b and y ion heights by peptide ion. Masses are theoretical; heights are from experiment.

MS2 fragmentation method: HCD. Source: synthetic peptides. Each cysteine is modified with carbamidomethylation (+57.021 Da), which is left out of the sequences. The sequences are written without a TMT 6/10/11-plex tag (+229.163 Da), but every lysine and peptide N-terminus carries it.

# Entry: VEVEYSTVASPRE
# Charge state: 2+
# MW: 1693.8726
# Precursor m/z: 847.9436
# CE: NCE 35
m/z	I(rel)	assignment
148.060	0.15	y1
329.239	0.72	b1
401.214	0.30	y3
458.281	1.00	b2
488.246	0.11	y4
557.350	0.38	b3
559.283	0.17	y5
686.392	0.63	b4
774.417	0.21	b12++
846.432	0.18	y8
849.456	0.27	b5
1009.495	0.34	y9
1037.535	0.15	b7
1136.604	0.13	b8
1138.537	0.12	y10
1237.606	0.24	y11

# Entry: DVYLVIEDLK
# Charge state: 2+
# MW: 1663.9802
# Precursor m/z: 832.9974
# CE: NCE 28
m/z	I(rel)	assignment
345.197	0.31	b1
376.276	0.31	y1
444.266	0.36	b2
489.360	1.00	y2
604.387	0.20	y3
607.329	0.37	b3
720.413	0.52	b4
733.429	0.32	y4
819.481	0.61	b5
846.513	0.52	y5
932.565	0.20	b6
945.582	0.30	y6
1058.666	0.15	y7
1061.608	0.11	b7
1176.635	0.35	b8
1221.729	0.15	y8
1289.719	0.05	b9
1320.798	0.06	y9

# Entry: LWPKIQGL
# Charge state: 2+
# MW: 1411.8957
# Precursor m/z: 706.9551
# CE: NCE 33
m/z	I(rel)	assignment
343.254	1.00	b1
442.792	0.03	y6++
492.326	0.22	b4++
529.334	0.79	b2
535.832	0.14	y7++
548.868	0.51	b5++
612.897	0.81	b6++
641.408	0.34	b7++
787.524	0.03	y5
884.577	0.99	y6
983.644	0.03	b4
1070.656	0.55	y7
1096.728	0.03	b5